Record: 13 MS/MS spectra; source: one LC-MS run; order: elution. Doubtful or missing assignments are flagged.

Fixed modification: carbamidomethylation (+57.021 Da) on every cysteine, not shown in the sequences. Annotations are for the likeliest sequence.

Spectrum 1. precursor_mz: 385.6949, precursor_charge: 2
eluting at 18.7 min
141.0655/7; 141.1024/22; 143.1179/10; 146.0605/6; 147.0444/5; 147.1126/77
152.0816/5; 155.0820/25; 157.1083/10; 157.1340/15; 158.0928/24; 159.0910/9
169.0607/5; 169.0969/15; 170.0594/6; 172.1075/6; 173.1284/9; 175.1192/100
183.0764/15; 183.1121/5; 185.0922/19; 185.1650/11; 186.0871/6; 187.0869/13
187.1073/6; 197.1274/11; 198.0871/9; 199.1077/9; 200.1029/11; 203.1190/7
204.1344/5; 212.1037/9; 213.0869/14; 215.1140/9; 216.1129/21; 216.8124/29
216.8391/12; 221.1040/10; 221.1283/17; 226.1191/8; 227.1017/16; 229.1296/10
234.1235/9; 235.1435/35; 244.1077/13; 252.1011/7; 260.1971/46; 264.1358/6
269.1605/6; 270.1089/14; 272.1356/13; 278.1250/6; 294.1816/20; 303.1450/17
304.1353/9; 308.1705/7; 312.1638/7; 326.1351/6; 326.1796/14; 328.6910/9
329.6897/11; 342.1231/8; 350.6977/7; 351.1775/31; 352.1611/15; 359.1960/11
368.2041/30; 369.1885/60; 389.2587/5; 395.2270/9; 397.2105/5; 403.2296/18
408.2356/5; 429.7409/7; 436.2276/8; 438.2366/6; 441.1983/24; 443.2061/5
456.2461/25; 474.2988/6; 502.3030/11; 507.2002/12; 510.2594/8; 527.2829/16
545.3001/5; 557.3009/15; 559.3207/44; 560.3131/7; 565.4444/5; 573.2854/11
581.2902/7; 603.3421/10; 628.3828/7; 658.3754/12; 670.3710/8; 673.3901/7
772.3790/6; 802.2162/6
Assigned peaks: 147.1126 -> y(1); 359.1960 -> y(3); 456.2461 -> y(4); 527.2829 -> y(5); 244.1077 -> b(2); 438.2366 -> y(4)-H2O; 510.2594 -> y(5)-NH3; 216.1129 -> a(2); 159.0910 -> Imm-W
Top candidate: GWAPPDK
Confidence in the match: tentative, 55%

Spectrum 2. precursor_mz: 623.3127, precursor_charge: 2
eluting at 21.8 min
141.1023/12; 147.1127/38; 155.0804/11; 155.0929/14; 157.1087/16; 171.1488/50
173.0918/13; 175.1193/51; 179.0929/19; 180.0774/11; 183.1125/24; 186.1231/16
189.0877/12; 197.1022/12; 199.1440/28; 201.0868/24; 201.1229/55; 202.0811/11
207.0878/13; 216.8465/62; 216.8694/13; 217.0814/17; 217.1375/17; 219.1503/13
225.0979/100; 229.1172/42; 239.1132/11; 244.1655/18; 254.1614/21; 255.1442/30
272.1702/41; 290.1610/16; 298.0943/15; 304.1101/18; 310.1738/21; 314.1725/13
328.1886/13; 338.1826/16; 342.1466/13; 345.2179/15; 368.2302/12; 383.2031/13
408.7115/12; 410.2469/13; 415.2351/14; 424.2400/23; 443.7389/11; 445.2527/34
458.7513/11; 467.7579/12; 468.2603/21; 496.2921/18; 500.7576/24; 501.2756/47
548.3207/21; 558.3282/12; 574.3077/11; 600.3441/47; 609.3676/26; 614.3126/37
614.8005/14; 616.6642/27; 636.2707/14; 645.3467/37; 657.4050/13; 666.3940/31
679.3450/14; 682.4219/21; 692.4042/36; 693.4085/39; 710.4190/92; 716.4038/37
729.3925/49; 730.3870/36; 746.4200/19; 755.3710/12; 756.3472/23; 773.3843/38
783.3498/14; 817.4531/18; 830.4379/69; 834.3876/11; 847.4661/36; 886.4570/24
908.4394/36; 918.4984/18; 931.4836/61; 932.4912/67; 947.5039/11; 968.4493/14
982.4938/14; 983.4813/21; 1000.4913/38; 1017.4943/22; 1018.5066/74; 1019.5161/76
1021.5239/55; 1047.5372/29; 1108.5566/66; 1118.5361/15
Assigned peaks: 175.1193 -> y(1); 548.3207 -> y(4); 908.4394 -> y(8); 1021.5239 -> y(9); 1108.5566 -> y(10); 225.0979 -> b(2); 338.1826 -> b(3); 157.1087 -> y(1)-H2O; 368.2302 -> y(3)-NH3; 834.3876 -> y(7)-NH3; 207.0878 -> b(2)-H2O; 197.1022 -> a(2); 614.3126 -> precursor-H2O++; 614.8005 -> precursor-NH3++
Top candidate: HSLGSSEYPLR
Confidence in the match: tentative, 60%
Probably co-isolated: RPELLTHSTTEVTQPR/3 at m/z 622.33, with 254.1614 -> b(2); 272.1702 -> y(2); 383.2031 -> b(3); 501.2756 -> y(4); 600.3441 -> y(5); 609.3676 -> b(5); 710.4190 -> b(6); 729.3925 -> y(6); 830.4379 -> y(7); 931.4836 -> y(8)

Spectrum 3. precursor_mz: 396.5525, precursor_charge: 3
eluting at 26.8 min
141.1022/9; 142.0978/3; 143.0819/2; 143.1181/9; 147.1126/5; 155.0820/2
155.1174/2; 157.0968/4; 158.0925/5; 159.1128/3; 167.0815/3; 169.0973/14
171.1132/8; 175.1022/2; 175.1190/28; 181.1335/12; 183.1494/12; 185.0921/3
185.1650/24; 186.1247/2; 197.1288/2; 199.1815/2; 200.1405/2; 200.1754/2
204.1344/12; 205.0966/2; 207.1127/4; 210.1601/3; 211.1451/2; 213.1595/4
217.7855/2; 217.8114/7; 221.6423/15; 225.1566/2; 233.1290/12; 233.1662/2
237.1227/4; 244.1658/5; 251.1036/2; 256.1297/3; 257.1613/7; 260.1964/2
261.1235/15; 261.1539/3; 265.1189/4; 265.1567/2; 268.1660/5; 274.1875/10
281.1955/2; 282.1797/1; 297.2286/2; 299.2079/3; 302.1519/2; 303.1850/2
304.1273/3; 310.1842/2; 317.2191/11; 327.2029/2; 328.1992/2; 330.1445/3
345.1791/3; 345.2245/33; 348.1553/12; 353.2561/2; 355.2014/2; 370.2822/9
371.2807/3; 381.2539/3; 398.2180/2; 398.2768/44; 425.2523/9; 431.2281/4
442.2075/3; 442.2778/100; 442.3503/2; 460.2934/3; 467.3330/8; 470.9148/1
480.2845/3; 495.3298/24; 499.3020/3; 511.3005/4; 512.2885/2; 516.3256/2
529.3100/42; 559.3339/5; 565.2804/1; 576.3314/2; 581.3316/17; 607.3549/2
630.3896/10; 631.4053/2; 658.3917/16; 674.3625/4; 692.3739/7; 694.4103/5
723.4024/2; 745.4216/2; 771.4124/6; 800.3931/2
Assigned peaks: 147.1126 -> y(1); 260.1964 -> y(2); 576.3314 -> y(5); 723.4024 -> y(6); 213.1595 -> b(2); 233.1290 -> b(4)++; 800.3931 -> b(7); 185.1650 -> a(2)
Top candidate: VIDHFTSQLK
Confidence in the match: speculative, 35%
Probably co-isolated: KVAVPYSPAVR/3 at m/z 396.24, with 175.1190 -> y(1); 274.1875 -> y(2); 299.2079 -> b(3); 345.2245 -> y(3); 398.2768 -> b(4); 442.2778 -> y(4); 495.3298 -> b(5); 529.3100 -> y(5); 658.3917 -> b(6); 692.3739 -> y(6); 745.4216 -> b(7)

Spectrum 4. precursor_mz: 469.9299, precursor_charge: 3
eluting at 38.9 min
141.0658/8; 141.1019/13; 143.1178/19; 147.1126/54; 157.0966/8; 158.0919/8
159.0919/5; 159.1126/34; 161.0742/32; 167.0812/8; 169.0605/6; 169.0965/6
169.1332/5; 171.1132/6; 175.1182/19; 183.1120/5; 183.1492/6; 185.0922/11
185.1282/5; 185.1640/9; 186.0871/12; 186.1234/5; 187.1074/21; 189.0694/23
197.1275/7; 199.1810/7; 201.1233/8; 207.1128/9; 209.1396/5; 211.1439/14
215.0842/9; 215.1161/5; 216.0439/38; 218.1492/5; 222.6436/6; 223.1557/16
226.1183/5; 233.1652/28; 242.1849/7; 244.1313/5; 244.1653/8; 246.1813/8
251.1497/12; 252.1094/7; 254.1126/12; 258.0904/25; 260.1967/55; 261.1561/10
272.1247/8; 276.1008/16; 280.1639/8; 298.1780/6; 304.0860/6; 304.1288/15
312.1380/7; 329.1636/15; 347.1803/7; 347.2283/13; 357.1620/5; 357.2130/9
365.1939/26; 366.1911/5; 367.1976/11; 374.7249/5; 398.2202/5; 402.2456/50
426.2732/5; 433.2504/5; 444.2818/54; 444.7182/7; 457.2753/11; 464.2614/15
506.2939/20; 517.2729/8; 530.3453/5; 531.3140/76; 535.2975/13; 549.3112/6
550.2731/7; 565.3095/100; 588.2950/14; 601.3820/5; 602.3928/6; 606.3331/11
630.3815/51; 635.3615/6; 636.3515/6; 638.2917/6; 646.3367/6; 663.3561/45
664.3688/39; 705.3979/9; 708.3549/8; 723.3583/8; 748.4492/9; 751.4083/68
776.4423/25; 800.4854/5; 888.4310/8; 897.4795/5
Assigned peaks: nothing assigned
Top candidate: not identified
Some peaks fit a peptide that may have been co-isolated: LNHVAAGLVSPSLK/3 at m/z 469.28, with 147.1126 -> y(1); 260.1967 -> y(2); 347.2283 -> y(3); 365.1939 -> b(3); 444.2818 -> y(4); 464.2614 -> b(4); 531.3140 -> y(5); 535.2975 -> b(5); 606.3331 -> b(6); 630.3815 -> y(6); 663.3561 -> b(7); 776.4423 -> b(8); 800.4854 -> y(8)

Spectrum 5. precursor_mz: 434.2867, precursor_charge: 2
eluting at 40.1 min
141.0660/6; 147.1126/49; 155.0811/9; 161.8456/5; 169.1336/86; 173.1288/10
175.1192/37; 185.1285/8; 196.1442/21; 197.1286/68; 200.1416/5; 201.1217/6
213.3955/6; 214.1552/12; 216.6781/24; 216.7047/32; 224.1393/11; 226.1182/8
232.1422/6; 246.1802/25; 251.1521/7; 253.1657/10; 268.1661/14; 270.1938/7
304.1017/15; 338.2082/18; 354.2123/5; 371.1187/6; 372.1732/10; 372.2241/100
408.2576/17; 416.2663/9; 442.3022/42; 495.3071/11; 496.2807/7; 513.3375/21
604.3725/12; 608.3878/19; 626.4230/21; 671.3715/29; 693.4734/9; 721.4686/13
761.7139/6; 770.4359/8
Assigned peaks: 147.1126 -> y(1); 246.1802 -> y(2); 442.3022 -> y(4); 513.3375 -> y(5); 626.4230 -> y(6); 721.4686 -> b(7); 224.1393 -> b(2)-H2O; 338.2082 -> b(3)-NH3; 408.2576 -> b(4)-H2O; 214.1552 -> a(2); 268.1661 -> internal-APV
Top candidate: QILAPVVK
Confidence in the match: tentative, 45%
Competing matches: QLLAPVVK (tentative, 45%)

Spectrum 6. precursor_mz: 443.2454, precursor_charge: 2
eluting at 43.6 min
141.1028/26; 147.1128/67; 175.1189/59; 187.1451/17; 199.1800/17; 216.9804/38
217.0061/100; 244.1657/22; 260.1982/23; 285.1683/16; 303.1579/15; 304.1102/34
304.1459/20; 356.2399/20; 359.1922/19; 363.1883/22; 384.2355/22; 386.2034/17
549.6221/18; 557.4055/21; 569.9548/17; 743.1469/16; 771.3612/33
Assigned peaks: nothing assigned
Top candidate: no reliable match

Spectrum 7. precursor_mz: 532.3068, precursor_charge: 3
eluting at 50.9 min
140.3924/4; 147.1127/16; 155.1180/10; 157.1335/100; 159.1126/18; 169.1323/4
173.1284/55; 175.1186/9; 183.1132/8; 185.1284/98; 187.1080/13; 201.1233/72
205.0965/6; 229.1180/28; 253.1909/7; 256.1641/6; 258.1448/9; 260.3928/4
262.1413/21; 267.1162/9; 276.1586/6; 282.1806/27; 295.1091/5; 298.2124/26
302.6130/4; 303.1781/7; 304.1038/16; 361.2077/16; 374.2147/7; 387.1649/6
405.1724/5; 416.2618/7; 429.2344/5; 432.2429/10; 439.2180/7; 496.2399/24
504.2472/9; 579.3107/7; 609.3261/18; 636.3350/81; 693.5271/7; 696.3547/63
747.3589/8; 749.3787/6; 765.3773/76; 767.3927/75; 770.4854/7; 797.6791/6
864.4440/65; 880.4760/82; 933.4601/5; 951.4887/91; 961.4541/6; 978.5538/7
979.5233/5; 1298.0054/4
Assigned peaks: nothing assigned
Top candidate: no reliable match
Some peaks fit a peptide that may have been co-isolated: LSVEGFAVDK/2 at m/z 532.79, with 147.1127 -> y(1); 201.1233 -> b(2); 262.1413 -> y(2); 361.2077 -> y(3); 429.2344 -> b(4); 432.2429 -> y(4); 579.3107 -> y(5); 636.3350 -> y(6); 765.3773 -> y(7); 864.4440 -> y(8)

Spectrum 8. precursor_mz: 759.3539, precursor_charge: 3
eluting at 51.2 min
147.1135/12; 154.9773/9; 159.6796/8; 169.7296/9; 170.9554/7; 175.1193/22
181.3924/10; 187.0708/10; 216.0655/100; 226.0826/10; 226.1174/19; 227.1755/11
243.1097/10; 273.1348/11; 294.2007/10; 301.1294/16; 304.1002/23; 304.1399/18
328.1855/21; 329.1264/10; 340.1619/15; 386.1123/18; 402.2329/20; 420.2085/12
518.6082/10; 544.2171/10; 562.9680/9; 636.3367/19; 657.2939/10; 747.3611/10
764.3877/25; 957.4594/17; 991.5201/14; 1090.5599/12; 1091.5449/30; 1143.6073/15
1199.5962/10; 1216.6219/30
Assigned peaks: 147.1135 -> y(1); 402.2329 -> y(4); 636.3367 -> y(6); 764.3877 -> y(7); 991.5201 -> y(9); 1216.6219 -> y(11); 747.3611 -> y(7)-NH3; 1199.5962 -> y(11)-NH3; 226.0826 -> b(2)-H2O; 386.1123 -> b(3)-H2O; 329.1264 -> internal-CPA; 340.1619 -> internal-PQN; 544.2171 -> internal-PACSQ
Top candidate: ENCPACSQLPQNIQFSPSAK
Confidence in the match: good, 90%

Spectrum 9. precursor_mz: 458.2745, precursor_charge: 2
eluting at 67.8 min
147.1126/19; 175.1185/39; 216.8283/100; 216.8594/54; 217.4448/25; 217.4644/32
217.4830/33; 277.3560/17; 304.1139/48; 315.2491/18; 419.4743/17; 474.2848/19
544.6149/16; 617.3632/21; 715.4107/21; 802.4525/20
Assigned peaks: 175.1185 -> y(1); 474.2848 -> y(3); 715.4107 -> y(5); 802.4525 -> y(6)
Top candidate: ISLQWLR
Confidence in the match: tentative, 40%
Competing matches: LSLQWLR (tentative, 40%)

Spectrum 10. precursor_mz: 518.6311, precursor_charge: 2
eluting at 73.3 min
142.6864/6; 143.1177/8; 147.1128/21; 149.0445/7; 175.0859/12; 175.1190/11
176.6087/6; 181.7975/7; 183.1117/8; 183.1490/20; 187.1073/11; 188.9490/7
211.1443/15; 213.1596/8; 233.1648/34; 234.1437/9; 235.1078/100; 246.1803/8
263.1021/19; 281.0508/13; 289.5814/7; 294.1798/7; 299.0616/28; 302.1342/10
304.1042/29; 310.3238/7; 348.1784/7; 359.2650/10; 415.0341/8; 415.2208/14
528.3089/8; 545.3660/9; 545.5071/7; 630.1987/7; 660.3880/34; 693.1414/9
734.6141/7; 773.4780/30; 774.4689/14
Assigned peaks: nothing assigned
Top candidate: none found

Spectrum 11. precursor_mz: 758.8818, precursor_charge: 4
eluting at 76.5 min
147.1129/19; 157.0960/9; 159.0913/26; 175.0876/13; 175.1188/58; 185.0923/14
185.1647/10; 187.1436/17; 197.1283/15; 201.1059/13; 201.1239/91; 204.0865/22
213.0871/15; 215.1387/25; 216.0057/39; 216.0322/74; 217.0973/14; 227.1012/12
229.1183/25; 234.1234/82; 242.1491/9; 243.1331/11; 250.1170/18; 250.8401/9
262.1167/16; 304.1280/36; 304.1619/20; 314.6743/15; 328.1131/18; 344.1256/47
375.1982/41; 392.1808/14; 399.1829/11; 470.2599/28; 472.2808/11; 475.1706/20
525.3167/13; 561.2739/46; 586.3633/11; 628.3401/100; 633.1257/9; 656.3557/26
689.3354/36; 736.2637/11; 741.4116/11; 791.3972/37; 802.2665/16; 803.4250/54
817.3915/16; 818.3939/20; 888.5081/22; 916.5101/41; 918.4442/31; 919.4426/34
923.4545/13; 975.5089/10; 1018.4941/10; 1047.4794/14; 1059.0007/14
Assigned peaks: 147.1129 -> y(1); 470.2599 -> y(4); 1059.0007 -> y(18)++; 525.3167 -> b(5); 656.3557 -> b(6); 803.4250 -> b(7); 916.5101 -> b(8); 918.4442 -> b(16)++; 817.3915 -> b(21)+++; 888.5081 -> a(8)
Top candidate: GRPITMFIPSDVENYDDIRTELPPEK
Confidence in the match: good, 90%

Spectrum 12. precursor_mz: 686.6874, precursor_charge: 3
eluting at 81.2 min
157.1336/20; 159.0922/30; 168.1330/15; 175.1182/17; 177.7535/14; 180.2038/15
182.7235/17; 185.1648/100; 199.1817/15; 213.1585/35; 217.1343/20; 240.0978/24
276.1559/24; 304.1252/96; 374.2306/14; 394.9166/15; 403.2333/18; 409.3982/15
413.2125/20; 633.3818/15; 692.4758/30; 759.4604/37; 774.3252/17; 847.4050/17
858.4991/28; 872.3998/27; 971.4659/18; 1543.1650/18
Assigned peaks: 276.1559 -> y(2); 413.2125 -> y(3); 872.3998 -> y(6); 971.4659 -> y(7); 213.1585 -> b(2); 185.1648 -> a(2); 159.0922 -> Imm-W
Top candidate: VLSMTGVGQTLVWCLHKE
Confidence in the match: good, 90%

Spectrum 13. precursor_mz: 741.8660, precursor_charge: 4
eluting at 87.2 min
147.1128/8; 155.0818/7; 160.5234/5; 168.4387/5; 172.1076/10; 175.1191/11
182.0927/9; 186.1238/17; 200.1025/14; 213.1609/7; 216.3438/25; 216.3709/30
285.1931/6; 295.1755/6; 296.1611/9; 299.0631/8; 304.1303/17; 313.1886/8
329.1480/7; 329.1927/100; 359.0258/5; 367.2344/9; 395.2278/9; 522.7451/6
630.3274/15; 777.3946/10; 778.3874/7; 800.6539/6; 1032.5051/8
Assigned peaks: 175.1191 -> y(1); 329.1927 -> y(3); 630.3274 -> y(6); 777.3946 -> y(7); 200.1025 -> b(2); 313.1886 -> b(3); 182.0927 -> b(2)-H2O; 295.1755 -> b(3)-H2O; 296.1611 -> b(3)-NH3; 395.2278 -> b(4)-NH3; 172.1076 -> a(2); 285.1931 -> a(3); 155.0818 -> internal-PG; 186.1238 -> internal-GK; 213.1609 -> internal-LV
Top candidate: QALVVGKPSPYMFECITEHFSVDPGR
Confidence in the match: tentative, 60%

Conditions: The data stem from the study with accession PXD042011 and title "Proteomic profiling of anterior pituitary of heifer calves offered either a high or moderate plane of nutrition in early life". The specimen is from Bos taurus. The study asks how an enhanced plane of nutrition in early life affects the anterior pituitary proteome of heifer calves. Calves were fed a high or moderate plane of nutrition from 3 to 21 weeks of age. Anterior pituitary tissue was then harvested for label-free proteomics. Peptides were generated by digestion with trypsin. Instrument = Q Exactive HF; fragmentation = HCD.